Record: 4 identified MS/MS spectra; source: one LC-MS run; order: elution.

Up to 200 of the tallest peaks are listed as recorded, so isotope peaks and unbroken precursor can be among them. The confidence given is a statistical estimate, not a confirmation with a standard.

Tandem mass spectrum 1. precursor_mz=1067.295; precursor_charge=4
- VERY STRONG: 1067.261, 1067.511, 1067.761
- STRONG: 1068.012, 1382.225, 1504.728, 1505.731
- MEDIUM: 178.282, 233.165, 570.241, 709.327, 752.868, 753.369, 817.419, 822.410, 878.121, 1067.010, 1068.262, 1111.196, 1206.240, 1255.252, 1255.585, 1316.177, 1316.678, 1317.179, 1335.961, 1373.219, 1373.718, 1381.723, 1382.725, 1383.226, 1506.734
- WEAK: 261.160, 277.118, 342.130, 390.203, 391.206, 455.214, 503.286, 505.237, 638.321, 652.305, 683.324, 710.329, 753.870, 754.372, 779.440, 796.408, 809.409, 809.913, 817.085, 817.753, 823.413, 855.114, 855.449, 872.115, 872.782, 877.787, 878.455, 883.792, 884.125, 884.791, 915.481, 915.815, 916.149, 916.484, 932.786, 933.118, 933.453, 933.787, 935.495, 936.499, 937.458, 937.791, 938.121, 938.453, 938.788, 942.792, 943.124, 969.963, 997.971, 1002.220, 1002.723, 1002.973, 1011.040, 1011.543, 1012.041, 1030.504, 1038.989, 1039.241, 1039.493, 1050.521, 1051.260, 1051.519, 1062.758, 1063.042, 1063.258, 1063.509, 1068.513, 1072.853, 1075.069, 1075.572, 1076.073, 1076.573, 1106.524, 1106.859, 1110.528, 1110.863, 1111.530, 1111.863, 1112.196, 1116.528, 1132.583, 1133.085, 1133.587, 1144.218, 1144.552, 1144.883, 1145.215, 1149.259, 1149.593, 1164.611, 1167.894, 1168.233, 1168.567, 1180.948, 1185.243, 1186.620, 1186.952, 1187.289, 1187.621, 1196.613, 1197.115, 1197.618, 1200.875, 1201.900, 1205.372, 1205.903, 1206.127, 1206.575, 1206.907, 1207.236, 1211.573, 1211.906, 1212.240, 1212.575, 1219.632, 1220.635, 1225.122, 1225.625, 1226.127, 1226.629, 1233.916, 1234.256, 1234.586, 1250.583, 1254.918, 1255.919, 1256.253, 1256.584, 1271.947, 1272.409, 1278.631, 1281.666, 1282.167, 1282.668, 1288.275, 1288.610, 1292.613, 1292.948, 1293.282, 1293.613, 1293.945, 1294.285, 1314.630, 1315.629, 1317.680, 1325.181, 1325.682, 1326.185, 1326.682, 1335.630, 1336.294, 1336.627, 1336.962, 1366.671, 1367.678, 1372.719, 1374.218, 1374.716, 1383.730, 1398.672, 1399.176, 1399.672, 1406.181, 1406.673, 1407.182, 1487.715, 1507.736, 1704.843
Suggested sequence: KPTAILSATDEM[+15.9949]ALGIIHAAQDQGLSIPEDLDIIGFDNTR
Estimated probability: 90%
Other candidates: none
Order not shown by the fragments: K1-A20, P28-E29, D30-L31, D37-R40
Explained peaks: 1504.73 y_13, 1505.73 y_13 isotope, 1382.23 b_27^2 isotope, 1382.73 b_27^2 2nd isotope, 1381.72 b_27^2, 752.87 y_13^2, 709.33 y_6, 753.37 y_13^2 isotope, 1316.68 b_26-H2O^2 isotope, 1506.73 y_13 2nd isotope, 1317.18 b_26-H2O^2 2nd isotope, 817.42 b_24^3 isotope, 1316.18 b_26-H2O^2, 570.24 PEDLD internal, 822.41 y_7, 1383.23 b_27^2 3rd isotope, 1373.22 b_27-H2O^2 isotope, 1373.72 b_27-H2O^2 2nd isotope, 817.09 b_24^3, 817.75 b_24^3 2nd isotope, 1225.63 b_24^2 isotope, 710.33 y_6 isotope, 1372.72 b_27-H2O^2, 1226.13 b_24^2 2nd isotope, 753.87 y_13^2 2nd isotope, 1325.18 b_26^2, 1317.68 b_26-H2O^2 3rd isotope, 1282.17 b_25^2 isotope, 1075.57 b_21^2 isotope, 1051.52 y_9 isotope, 1374.22 b_27-H2O^2 3rd isotope, 1225.12 b_24^2, 1075.07 b_21^2, 1050.52 y_9, 935.50 y_8, 1197.12 b_23^2 isotope, 1326.19 b_26^2 2nd isotope, 823.41 y_7 isotope, 652.31 y_5, 683.32 PEDLDI internal, 884.13 b_26^3 isotope, 1325.68 b_26^2 isotope, 1133.09 b_22^2 isotope, 1011.54 b_20^2 isotope, 1186.95 b_34^3 isotope, 1196.61 b_23^2, 1187.29 b_34^3 2nd isotope, 505.24 y_4, 1281.67 b_25^2, 1197.62 b_23^2 2nd isotope, 1226.63 b_24^2 3rd isotope, 1282.67 b_25^2 2nd isotope, 1076.07 b_21^2 2nd isotope, 342.13 PED internal, 883.79 b_26^3, 1187.62 b_34^3 3rd isotope, 1132.58 b_22^2, 1326.68 b_26^2 3rd isotope, 1507.74 y_13 3rd isotope, 1186.62 b_34^3, 809.41 y_14^2, 1063.04 p-NH3^4, 754.37 y_13^2 3rd isotope, 1704.84 y_15, 936.50 y_8 isotope, 455.21 IPED internal, 1011.04 b_20^2, 1133.59 b_22^2 2nd isotope, 1278.63 y_11, 1012.04 b_20^2 2nd isotope, 809.91 y_14^2 isotope, 1076.57 b_21^2 3rd isotope

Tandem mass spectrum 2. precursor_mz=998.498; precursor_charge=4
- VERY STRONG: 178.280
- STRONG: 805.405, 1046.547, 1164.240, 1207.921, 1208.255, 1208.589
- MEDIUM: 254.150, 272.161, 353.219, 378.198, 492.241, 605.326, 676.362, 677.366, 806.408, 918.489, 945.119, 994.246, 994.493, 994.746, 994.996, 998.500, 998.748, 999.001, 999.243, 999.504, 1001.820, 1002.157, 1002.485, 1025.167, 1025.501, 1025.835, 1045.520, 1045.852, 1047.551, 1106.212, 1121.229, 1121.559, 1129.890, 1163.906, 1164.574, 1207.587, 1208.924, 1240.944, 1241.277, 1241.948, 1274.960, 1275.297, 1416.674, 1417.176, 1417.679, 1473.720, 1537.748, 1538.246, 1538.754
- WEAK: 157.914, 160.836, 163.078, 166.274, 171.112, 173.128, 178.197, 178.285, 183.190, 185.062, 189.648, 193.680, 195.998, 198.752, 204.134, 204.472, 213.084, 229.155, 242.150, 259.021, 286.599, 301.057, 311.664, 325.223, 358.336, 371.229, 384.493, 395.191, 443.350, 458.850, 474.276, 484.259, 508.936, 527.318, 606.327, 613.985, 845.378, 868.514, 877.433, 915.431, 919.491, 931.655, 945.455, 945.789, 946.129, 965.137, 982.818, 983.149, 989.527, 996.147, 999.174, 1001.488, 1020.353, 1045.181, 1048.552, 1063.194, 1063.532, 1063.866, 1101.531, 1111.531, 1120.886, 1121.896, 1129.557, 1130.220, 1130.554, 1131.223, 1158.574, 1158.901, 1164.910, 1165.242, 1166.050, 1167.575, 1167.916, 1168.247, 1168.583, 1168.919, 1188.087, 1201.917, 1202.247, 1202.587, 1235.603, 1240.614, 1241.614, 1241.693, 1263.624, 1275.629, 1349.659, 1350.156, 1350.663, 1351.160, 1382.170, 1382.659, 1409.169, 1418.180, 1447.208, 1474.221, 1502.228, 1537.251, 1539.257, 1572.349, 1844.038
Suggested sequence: GLTVMENLLQGHPDIQAVFAHNDEMALGALEAINSSGK
Estimated probability: 90%
Other candidates: none
Order not shown by the fragments: G1-L2, N7-L8, L9-H12, P13-E24, M25-A26, G37-K38
Explained peaks: 1208.59 y_34^3 3rd isotope, 1208.26 y_34^3 2nd isotope, 1046.55 y_11, 1207.92 y_34^3 isotope, 805.41 y_8, 1164.24 y_33^3 isotope, 1025.84 b_29^3 2nd isotope, 676.36 y_7, 999.00 p^4 2nd isotope, 605.33 y_6, 994.25 p-NH3^4, 1241.28 y_35^3 2nd isotope, 1163.91 y_33^3, 254.15 b_3-H2O, 995.00 p-NH3^4 3rd isotope, 1417.18 b_26^2 isotope, 1164.57 y_33^3 2nd isotope, 994.49 p-NH3^4 isotope, 998.75 p^4 isotope, 1001.82 b_28^3 isotope, 492.24 y_5, 353.22 b_4-H2O, 1207.59 y_34^3, 1240.94 y_35^3 isotope, 1417.68 b_26^2 2nd isotope, 1416.67 b_26^2, 1025.50 b_29^3 isotope, 1121.23 y_32^3 isotope, 918.49 y_9, 1002.16 b_28^3 2nd isotope, 272.16 b_3, 1129.89 b_32^3 isotope, 1025.17 b_29^3, 994.75 p-NH3^4 2nd isotope, 1537.75 b_29^2 isotope, 378.20 y_4, 1473.72 y_15-NH3, 1538.25 b_29^2 2nd isotope, 998.50 p^4, 1045.85 y_30^3 2nd isotope, 1047.55 y_11 isotope, 1045.52 y_30^3 isotope, 1121.56 y_32^3 2nd isotope, 677.37 y_7 isotope, 806.41 y_8 isotope, 1002.49 b_28^3 3rd isotope, 1538.75 b_29^2 3rd isotope, 1001.49 b_28^3, 1130.55 b_32^3 3rd isotope, 1121.90 y_32^3 3rd isotope, 1241.61 y_35^3 3rd isotope, 1164.91 y_33^3 3rd isotope, 1130.22 b_32^3 2nd isotope, 1537.25 b_29^2, 989.53 y_10, 919.49 y_9 isotope, 1350.66 y_26^2 2nd isotope, 1349.66 y_26^2, 242.15 LQ internal, 371.23 b_4, 204.13 y_2, 1129.56 b_32^3, 1350.16 y_26^2 isotope, 1048.55 y_11 2nd isotope, 1045.18 y_30^3, 171.11 b_2, 1502.23 y_29-NH3^2, 1418.18 b_26^2 3rd isotope, 484.26 b_5-H2O, 877.43 b_24^3, 1240.61 y_35^3, 1351.16 y_26^2 3rd isotope, 1120.89 y_32^3, 606.33 y_6 isotope

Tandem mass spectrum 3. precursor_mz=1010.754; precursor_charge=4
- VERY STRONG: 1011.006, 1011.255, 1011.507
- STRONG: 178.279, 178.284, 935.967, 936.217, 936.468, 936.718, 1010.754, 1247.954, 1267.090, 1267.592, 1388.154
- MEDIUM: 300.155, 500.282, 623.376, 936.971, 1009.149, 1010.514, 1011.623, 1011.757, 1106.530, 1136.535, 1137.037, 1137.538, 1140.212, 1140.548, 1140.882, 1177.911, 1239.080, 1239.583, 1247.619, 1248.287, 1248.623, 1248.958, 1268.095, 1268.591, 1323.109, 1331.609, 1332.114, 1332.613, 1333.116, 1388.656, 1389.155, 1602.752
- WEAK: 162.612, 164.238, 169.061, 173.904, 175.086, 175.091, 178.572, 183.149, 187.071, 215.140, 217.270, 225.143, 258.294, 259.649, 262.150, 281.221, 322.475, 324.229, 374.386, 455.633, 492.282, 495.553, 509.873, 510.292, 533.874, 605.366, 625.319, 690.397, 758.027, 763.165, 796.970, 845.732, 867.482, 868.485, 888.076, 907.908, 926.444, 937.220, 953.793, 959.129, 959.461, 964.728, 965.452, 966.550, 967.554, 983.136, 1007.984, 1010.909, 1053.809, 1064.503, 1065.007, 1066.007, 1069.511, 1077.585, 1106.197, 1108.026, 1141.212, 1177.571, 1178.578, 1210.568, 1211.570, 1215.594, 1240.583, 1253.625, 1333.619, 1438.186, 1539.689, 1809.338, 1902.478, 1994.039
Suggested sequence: EGLPILTIEEAVLEGGFGSSILEFAHDQGEYHTPIDR
Estimated probability: 90%
Other candidates: none
Order not shown by the fragments: E1-G2, P4-I5, I8-E9, E10-V12, G15-F17, S20-L22, E23-T33, P34-R37
Explained peaks: 1011.51 p^4 3rd isotope, 1011.01 p^4 isotope, 1011.26 p^4 2nd isotope, 936.72 y_34^4 3rd isotope, 1010.75 p^4, 1267.59 y_23^2 isotope, 936.47 y_34^4 2nd isotope, 936.22 y_34^4 isotope, 1247.95 y_34^3 isotope, 1388.15 y_25^2, 1267.09 y_23^2, 935.97 y_34^4, 1137.04 y_20^2 isotope, 1248.62 y_34^3 3rd isotope, 1388.66 y_25^2 isotope, 1331.61 y_24^2, 1137.54 y_20^2 2nd isotope, 1268.10 y_23^2 2nd isotope, 1332.11 y_24^2 isotope, 1136.54 y_20^2, 1332.61 y_24^2 2nd isotope, 1177.91 y_32^3 isotope, 1106.53 y_30^3 isotope, 1333.12 y_24^2 3rd isotope, 1268.59 y_23^2 3rd isotope, 1247.62 y_34^3, 1389.16 y_25^2 2nd isotope, 300.16 b_3, 623.38 b_6, 1248.29 y_34^3 2nd isotope, 500.28 y_4, 1323.11 y_24-NH3^2, 1106.20 y_30^3, 888.08 y_24^3, 1065.01 y_18^2 isotope, 1108.03 y_19^2, 967.55 b_9 isotope, 966.55 b_9, 907.91 y_15^2, 510.29 b_5, 758.03 y_20^3, 605.37 b_6-H2O, 1077.59 b_10-H2O, 187.07 b_2, 1064.50 y_18^2, 324.23 LPI internal, 492.28 b_5-H2O, 169.06 b_2-H2O, 1177.57 y_32^3, 1069.51 y_9-H2O

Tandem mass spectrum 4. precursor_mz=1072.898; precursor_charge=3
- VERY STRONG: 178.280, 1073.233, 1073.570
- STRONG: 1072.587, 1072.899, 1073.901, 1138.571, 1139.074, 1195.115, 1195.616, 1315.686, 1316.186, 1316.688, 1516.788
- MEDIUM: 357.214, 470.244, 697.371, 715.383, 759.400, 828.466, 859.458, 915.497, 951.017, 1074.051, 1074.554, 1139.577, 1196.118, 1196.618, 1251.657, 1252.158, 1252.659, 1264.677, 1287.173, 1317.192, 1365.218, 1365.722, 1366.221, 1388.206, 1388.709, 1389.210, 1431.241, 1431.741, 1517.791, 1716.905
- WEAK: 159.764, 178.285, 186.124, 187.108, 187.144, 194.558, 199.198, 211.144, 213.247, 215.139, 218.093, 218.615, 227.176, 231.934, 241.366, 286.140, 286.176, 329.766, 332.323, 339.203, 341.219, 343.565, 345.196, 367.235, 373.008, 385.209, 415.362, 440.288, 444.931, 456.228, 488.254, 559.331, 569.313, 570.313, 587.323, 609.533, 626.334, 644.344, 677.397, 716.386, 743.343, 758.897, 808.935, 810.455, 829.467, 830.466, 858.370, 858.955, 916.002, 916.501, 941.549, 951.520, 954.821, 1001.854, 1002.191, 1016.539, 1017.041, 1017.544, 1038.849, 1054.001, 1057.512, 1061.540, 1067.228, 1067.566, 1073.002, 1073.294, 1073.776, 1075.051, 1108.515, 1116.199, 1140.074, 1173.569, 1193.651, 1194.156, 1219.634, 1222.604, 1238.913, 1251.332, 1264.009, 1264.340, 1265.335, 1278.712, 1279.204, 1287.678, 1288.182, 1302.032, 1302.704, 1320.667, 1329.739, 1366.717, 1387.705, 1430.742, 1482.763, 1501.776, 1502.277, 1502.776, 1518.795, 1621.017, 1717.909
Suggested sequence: TIAAMVGALIEDMAITVPVVLHLDHGSSAER
Estimated probability: 99%
Other candidates: none
Order not shown by the fragments: T1-I2, E11-D12, T16-V17, P18-V19, V20-L21, H22-L23, H25-R31
Explained peaks: 1073.57 p^3 2nd isotope, 1073.23 p^3 isotope, 1072.90 p^3, 1316.19 y_25^2 isotope, 1316.69 y_25^2 2nd isotope, 1315.69 y_25^2, 1195.62 y_22^2 isotope, 1073.90 p^3 3rd isotope, 1516.79 y_14, 1139.07 y_21^2 isotope, 1195.12 y_22^2, 1138.57 y_21^2, 1252.16 y_23^2 isotope, 1365.72 y_26^2 isotope, 1196.12 y_22^2 2nd isotope, 1252.66 y_23^2 2nd isotope, 1517.79 y_14 isotope, 1251.66 y_23^2, 951.02 y_18^2, 1139.58 y_21^2 2nd isotope, 1366.22 y_26^2 2nd isotope, 1317.19 y_25^2 3rd isotope, 1365.22 y_26^2, 1431.74 y_27^2 2nd isotope, 1431.24 y_27^2 isotope, 1287.17 y_24^2, 697.37 b_8-H2O, 470.24 b_5-H2O, 759.40 y_14^2 isotope, 715.38 b_8, 828.47 b_9, 1716.91 y_16, 357.21 b_4, 859.46 y_16^2 isotope, 1196.62 y_22^2 3rd isotope, 915.50 y_17^2, 1288.18 y_24^2 2nd isotope, 187.14 a_2, 286.18 b_3, 569.31 b_6-H2O, 743.34 y_7, 1016.54 y_19^2, 1017.04 y_19^2 isotope, 1287.68 y_24^2 isotope, 1518.80 y_14 2nd isotope, 587.32 b_6, 810.46 b_9-H2O, 215.14 b_2, 341.22 VGAL internal, 1502.78 y_29^2 2nd isotope, 488.25 b_5, 858.96 y_16^2, 1067.23 p-NH3^3, 1502.28 y_29^2 isotope, 758.90 y_14^2, 227.18 LI internal, 1387.71 b_14, 1430.74 y_27^2, 1320.67 y_12, 1108.52 y_10, 1140.07 y_21^2 3rd isotope, 941.55 b_10, 916.00 y_17^2 isotope, 1366.72 y_26^2 3rd isotope, 644.34 b_7, 1067.57 p-NH3^3 isotope, 339.20 b_4-H2O, 559.33 a_6, 951.52 y_18^2 isotope, 1717.91 y_16 isotope, 1017.54 y_19^2 2nd isotope, 1501.78 y_29^2, 829.47 b_9 isotope, 716.39 b_8 isotope, 626.33 b_7-H2O, 830.47 b_9 2nd isotope, 916.50 y_17^2 2nd isotope, 858.37 y_8, 1482.76 b_15-H2O, 570.31 b_6-H2O isotope

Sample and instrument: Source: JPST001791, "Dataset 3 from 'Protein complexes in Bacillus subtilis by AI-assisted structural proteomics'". organism=Bacillus subtilis subsp. subtilis str. 168. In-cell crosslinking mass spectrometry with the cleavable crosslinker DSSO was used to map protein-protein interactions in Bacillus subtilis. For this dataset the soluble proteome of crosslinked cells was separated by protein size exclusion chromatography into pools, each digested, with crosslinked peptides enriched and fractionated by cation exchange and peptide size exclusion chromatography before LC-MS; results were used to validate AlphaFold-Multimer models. Cells crosslinked in suspension with DSSO, lysed; soluble proteome fractionated by protein SEC into pools; tryptic digestion; crosslinked peptides enriched by SCX and separated by peptide SEC; Orbitrap Fusion Lumos or Q Exactive HF LC-MS/MS. Conditions of this sample: strain: 168; material: cells, soluble proteome; treatment: in-cell crosslinking with DSSO; extract: crosslinked peptides enriched by cation exchange and size exclusion chromatography. Digestion was done with trypsin. What were the spectra measured on? Orbitrap Fusion Lumos.